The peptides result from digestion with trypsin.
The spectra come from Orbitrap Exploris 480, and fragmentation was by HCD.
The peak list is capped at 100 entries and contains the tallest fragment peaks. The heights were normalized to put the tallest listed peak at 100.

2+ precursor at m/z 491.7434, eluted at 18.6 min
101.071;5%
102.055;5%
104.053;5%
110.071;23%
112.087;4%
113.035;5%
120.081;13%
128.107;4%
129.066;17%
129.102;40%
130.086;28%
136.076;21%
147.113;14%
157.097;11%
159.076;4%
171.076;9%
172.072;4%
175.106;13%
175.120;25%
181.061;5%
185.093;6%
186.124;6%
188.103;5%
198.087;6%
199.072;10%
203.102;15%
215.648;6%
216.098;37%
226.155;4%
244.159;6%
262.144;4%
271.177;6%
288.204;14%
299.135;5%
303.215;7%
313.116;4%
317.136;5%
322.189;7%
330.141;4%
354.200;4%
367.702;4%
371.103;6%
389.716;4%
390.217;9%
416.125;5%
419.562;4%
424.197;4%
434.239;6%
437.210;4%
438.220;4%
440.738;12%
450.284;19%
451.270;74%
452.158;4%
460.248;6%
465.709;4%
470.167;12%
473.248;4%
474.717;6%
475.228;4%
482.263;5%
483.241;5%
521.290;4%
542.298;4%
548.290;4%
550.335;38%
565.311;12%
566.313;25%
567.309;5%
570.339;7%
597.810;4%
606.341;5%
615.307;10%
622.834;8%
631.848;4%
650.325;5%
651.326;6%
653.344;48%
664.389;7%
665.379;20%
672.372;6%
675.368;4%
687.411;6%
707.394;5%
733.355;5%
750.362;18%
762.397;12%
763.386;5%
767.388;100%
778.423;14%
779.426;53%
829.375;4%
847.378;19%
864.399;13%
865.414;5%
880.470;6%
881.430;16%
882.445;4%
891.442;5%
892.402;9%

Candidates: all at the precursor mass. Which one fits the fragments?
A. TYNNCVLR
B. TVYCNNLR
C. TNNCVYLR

C (TNNCVYLR).

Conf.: confident, 99%
Fragment assignments:
767.388  y6
451.270  y3
653.344  y5
550.335  y4
216.098  b2
175.120  y1
136.076  immonium Y
750.362  y6-NH3
881.430  y7
288.204  y2
864.399  y7-NH3
199.072  b2-NH3
198.087  b2-H2O
271.177  y2-NH3
434.239  y3-NH3
188.103  a2
416.125  b4-NH3
313.116  b3-NH3
330.141  b3
112.087  immonium R-NH3